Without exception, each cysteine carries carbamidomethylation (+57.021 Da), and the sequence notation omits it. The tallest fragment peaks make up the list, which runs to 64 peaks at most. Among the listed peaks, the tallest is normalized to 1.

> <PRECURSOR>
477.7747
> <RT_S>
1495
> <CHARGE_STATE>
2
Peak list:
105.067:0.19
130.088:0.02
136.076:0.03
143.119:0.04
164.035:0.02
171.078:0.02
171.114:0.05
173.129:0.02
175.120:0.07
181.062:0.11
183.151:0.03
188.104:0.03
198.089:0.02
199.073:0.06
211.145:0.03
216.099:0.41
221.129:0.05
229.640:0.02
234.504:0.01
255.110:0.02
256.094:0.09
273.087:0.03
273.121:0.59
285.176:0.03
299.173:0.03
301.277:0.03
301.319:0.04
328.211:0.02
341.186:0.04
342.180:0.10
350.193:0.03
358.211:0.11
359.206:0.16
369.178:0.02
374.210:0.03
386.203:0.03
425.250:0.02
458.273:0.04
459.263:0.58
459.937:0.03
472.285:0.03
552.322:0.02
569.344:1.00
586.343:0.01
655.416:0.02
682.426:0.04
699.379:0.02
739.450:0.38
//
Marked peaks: int(GL-CO) 143.12, int(GL) 171.11, y1+ 175.12, int(LP-CO) 183.15, a2+ 188.10, b2-H2O+ 198.09, b2-NH3+ 199.07, int(LP) 211.15, b2+ 216.10, b3-H2O+ 255.11, b3-NH3+ 256.09, b3+ 273.12, y5++ 285.18, int(QGL) 299.17, y3-NH3+ 342.18, a4+ 358.21, y3+ 359.21, b4-NH3+ 369.18, b4+ 386.20, y8-H2O++ 425.25, y4+ 472.29, y5-NH3+ 552.32, y5+ 569.34, y6+ 682.43, y7+ 739.45
Possible peptides:
1) SQGLPIPSR | almost certain, 99%
Mods: none; Calculated mass: 953.5294 Da; Protein's organism: Homo sapiens; Residues the ladder does not order: S1-Q2, P7-S8

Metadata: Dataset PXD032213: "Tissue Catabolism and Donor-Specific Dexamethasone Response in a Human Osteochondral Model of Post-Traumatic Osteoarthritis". Derived from Homo sapiens. Recorded for this sample: material: explant culture medium; clinical group: normal (Collins grade 0-1); treatment: no treatment; time: pooled medium days 3-21; medium: low-glucose phenol red-free DMEM. For digestion, trypsin was used. The mass spectrometer used was Q Exactive HF-X, with HCD as the fragmentation method.